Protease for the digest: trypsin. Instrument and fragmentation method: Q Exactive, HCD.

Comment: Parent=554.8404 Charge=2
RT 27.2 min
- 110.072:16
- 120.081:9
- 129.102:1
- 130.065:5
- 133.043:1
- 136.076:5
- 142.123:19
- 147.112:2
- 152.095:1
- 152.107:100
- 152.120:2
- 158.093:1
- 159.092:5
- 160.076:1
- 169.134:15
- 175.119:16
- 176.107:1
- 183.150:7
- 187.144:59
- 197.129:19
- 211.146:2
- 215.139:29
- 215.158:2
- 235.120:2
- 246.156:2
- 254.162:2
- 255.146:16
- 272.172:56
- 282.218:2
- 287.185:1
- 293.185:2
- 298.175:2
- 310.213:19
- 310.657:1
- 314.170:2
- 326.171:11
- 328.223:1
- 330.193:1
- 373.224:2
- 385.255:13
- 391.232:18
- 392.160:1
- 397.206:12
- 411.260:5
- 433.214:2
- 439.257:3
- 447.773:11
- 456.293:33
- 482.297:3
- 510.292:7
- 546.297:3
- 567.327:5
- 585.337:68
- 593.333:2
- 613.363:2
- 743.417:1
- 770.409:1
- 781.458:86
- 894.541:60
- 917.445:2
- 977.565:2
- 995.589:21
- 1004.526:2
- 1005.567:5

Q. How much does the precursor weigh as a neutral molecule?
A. (m/z − 1.00728) × 2 = 1107.666 Da.

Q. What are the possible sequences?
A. ITIK(+68.03)EAIPR
Estimated confidence: 99%
Competing matches: none close

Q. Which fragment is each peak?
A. y1-NH3 (158.093), y1 (175.119), internal-IP-CO (183.150), a2 (187.144), b2-H2O (197.129), internal-IP (211.146), b2 (215.139), b4-NH3++ (254.162), y2-NH3 (255.146), y2 (272.172), internal-K(+68.03)E-CO (298.175), b3-H2O (310.213), internal-EAI (314.170), internal-K(+68.03)E (326.171), b3 (328.223), y3 (385.255), y6++ (391.232), internal-K(+68.03)EA (397.206), internal-TIK(+68.03) (411.260), y7-NH3++ (439.257), y7++ (447.773), y4 (456.293), internal-IK(+68.03)EA (510.292), y5-H2O (567.327), y5 (585.337), y6 (781.458), y7 (894.541), y8 (995.589)